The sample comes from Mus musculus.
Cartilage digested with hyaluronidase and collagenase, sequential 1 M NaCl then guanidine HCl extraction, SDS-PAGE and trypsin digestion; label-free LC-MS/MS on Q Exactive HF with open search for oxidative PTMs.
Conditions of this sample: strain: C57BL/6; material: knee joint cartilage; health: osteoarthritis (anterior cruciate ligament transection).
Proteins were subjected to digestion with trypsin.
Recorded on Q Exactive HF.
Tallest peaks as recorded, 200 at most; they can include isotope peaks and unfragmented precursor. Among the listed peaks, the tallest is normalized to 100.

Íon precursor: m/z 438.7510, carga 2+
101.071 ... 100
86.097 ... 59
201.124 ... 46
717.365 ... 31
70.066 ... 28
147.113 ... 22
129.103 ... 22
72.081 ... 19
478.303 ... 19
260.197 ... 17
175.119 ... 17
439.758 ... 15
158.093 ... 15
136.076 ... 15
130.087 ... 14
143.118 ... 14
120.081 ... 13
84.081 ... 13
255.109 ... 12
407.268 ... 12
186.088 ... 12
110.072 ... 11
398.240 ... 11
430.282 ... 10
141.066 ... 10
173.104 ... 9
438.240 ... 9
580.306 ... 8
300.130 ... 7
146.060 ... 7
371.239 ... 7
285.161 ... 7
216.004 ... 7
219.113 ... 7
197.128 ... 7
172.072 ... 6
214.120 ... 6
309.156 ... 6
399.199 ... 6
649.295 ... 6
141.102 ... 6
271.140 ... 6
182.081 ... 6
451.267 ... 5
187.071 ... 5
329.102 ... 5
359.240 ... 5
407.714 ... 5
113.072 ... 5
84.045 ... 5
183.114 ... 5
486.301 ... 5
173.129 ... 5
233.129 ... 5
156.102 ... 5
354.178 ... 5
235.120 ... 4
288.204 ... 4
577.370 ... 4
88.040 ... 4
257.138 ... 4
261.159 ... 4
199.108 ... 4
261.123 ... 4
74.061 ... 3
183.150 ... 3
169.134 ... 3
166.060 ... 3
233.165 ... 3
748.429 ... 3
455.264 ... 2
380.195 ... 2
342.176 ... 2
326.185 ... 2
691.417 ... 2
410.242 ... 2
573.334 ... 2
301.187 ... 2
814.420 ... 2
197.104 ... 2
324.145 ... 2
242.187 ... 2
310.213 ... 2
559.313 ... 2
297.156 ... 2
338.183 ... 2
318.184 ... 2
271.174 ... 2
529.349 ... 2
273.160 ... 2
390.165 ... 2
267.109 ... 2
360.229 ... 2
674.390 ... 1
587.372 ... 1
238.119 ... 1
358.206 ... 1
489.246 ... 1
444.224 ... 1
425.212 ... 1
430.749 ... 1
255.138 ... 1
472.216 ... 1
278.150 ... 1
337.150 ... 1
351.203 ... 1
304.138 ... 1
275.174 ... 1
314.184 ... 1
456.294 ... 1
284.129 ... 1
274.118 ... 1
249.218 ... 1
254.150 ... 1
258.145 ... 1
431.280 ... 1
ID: (cam)-AGNVAFLK
Chance of being right: 0.85
Also possible: another sequence or form (0.15)
Modified residues: carbamidomethylation on the N-terminus
Calculated mass: 875.4865 Da
Precursor mass error: +1.1 ppm
Explained intensity: 43%
Backbone bonds with an ion: 7 of 7
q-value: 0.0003
Protein: Lactotransferrin (Ltf, P08071)
Protein positions: 555-562
Order taken from the database: none
Assignments: [(72.081, "imm. V"), (84.081, "imm. K-NH3"), (86.097, "imm. L/I"), (101.071, "a1"), (120.081, "imm. F"), (129.103, "y1-H2O"), (130.087, "y1-NH3"), (147.113, "y1"), (158.093, "a2"), (186.088, "b2"), (242.187, "y2-H2O"), (260.197, "y2"), (271.140, "internal-GNV"), (300.130, "b3"), (318.184, "internal-VAF"), (342.176, "internal-GNVA"), (399.199, "b4"), (407.268, "y3"), (478.303, "y4"), (577.370, "y5"), (674.390, "y6-NH3"), (691.417, "y6"), (748.429, "y7")]